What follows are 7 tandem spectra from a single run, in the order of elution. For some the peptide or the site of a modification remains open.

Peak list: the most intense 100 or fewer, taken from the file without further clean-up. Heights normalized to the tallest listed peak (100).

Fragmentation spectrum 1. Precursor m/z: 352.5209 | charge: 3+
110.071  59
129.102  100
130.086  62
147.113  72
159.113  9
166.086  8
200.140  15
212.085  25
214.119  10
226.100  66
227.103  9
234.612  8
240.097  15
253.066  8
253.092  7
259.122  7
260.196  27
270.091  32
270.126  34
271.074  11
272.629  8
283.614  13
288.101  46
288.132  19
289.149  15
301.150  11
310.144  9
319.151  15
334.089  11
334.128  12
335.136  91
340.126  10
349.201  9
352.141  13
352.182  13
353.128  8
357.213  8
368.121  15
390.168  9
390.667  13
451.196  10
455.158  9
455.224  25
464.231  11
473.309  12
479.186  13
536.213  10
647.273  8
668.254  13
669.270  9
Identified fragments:
y1+ +K 147.113
y2+ +L 260.196
y4+ +VN 473.309
y6++ +HS 349.201
y8++ +DD 464.231
b8++ 455.224
y1-H2O+ 129.102
y1-NH3+ 130.086
y3-NH3+ 357.213
b4-NH3+ 479.186
b4-NH3++ 240.097
b5-NH3++ 283.614
b7-NH3++ 390.168
internal SVN 301.150
internal DHS 340.126
internal DDH 368.121
Imm-H 110.071
Match: KDDHSVNLK
Probability correct: 99%

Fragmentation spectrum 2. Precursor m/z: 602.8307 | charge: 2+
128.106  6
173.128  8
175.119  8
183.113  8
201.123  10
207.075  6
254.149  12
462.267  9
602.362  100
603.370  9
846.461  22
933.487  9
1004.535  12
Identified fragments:
y1+ +R 175.119
y4+ +TVS 462.267
y8+ 846.461
y10+ +AS 1004.535
b2+ +VT 201.123
b2-H2O+ 183.113
b3-H2O+ 254.149
a2+ 173.128
Match: VTASGDVITVSR
Probability correct: 90%

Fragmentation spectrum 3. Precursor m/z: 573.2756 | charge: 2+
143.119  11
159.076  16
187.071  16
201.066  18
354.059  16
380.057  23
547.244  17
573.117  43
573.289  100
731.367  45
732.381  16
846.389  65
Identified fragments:
y4+ 547.244
y6+ +AI 731.367
y7+ +D 846.389
b2+ +DA 187.071
a2+ 159.076
Match: DAIDAIQRED
Probability correct: 90%

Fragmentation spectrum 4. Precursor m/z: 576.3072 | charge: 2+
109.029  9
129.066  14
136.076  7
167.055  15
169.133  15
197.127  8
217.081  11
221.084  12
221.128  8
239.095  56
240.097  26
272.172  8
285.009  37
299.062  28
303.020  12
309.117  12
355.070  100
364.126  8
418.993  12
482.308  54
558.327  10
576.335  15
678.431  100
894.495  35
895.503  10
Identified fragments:
y2+ +PR 272.172
y4+ +PL 482.308
y6+ +PV 678.431
y8+ +SE 894.495
y8+ iso1 895.503
Match: EQSEPVPLPR
Probability correct: 80%

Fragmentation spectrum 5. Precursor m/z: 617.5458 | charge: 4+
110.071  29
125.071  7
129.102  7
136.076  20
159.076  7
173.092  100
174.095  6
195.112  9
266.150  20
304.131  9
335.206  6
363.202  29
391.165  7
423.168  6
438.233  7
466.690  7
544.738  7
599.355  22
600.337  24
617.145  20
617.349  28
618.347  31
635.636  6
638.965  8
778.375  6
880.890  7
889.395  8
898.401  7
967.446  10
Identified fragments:
y2+ +PG 173.092
y5+ +PPA 438.233
b7++ 423.168
b8++ +S 466.690
b10++ +VG 544.738
b16++ 898.401
b16-H2O++ 889.395
a2+ 159.076
internal PP 195.112
internal PPA 266.150
internal AYK 363.202
Imm-H 110.071
Imm-Y 136.076
y2+ iso1 174.095
Match: DAYKDDHSVGIENHITHPPPAPG
Probability correct: 85%

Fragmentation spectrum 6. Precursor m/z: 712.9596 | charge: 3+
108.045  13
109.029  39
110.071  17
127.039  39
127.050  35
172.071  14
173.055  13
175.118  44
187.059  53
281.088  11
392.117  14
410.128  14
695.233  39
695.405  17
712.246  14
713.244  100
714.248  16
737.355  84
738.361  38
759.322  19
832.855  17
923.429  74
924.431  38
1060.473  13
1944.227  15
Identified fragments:
y1+ +R 175.118
y7+ 737.355
y8+ +W 923.429
y14++ 832.855
b2+ +GD 173.055
internal NG 172.071
Imm-H 110.071
y7+ iso1 738.361
y8+ iso1 924.431
Match: GDNGEMQDETHWGAFTADR
Probability correct: 90%

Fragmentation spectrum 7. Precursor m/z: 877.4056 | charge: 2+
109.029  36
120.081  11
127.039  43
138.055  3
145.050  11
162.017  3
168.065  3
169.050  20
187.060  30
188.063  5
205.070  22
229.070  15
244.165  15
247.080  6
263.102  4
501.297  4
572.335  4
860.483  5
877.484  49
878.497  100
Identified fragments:
y2+ +PK 244.165
y5+ +GSI 501.297
y6+ +A 572.335
b2+ +FD 263.102
Imm-F 120.081
Match: FDDDTNGGFAAAAGSIPK
Probability correct: 60%

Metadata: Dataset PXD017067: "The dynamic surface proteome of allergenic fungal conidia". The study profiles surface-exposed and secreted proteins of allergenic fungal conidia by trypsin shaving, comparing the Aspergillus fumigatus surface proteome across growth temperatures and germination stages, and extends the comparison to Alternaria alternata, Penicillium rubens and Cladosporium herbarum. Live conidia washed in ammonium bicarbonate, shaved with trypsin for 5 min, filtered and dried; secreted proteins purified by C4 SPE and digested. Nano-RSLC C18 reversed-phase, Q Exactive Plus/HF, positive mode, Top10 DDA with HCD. Protein digestion was performed with trypsin.